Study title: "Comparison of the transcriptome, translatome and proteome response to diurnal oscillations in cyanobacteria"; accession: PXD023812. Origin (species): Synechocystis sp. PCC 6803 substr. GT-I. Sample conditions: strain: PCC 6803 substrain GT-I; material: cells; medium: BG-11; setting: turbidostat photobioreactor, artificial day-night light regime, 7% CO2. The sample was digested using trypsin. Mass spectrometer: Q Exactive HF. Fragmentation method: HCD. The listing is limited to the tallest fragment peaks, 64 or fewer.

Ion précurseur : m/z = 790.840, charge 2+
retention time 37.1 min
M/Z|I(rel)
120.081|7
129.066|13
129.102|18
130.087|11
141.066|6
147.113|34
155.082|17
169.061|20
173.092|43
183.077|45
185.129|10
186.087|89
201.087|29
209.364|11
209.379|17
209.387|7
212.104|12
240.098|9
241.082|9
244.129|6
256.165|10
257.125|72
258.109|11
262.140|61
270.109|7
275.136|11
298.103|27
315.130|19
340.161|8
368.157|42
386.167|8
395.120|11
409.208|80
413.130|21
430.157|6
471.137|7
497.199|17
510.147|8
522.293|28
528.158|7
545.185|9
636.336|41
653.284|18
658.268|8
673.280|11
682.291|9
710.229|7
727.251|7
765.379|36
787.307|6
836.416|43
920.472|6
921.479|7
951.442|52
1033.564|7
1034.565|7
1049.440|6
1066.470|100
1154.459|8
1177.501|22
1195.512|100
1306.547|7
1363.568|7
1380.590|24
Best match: EAGQEDDAENLFDK
Confidence in the match: high
PTMs: none
Molecular formula: C65H97N17O29
Share of listed intensity explained: 79%
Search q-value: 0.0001
From protein: Photosystem I assembly protein Ycf3 (ycf3, P74063)
Species: Synechocystis sp.
Precursor neutral mass: 1579.665 Da
Order taken from the database: E1-A2
Peak identities:
* 147.113 = y1
* 262.140 = y2
* 409.208 = y3
* 522.293 = y4
* 636.336 = y5
* 765.379 = y6
* 836.416 = y7
* 951.442 = y8
* 1066.470 = y9
* 1195.512 = y10
* 1380.590 = y12
* 201.087 = b2
* 258.109 = b3
* 386.167 = b4
* 129.102 = y1-H2O
* 130.087 = y1-NH3
* 244.129 = y2-H2O
* 1049.440 = y9-NH3
* 1177.501 = y10-H2O
* 1306.547 = y11-NH3
* 653.284 = y11-H2O++
* 1363.568 = y12-NH3
* 682.291 = y12-NH3++
* 183.077 = b2-H2O
* 240.098 = b3-H2O
* 368.157 = b4-H2O
* 497.199 = b5-H2O
* 727.251 = b7-H2O
* 1154.459 = b11-H2O
* 173.092 = a2
* 129.066 = internal-AG
* 186.087 = internal-GQ
* 257.125 = internal-AGQ
* 315.130 = internal-GQE
* 430.157 = internal-GQED
* 120.081 = imm(F)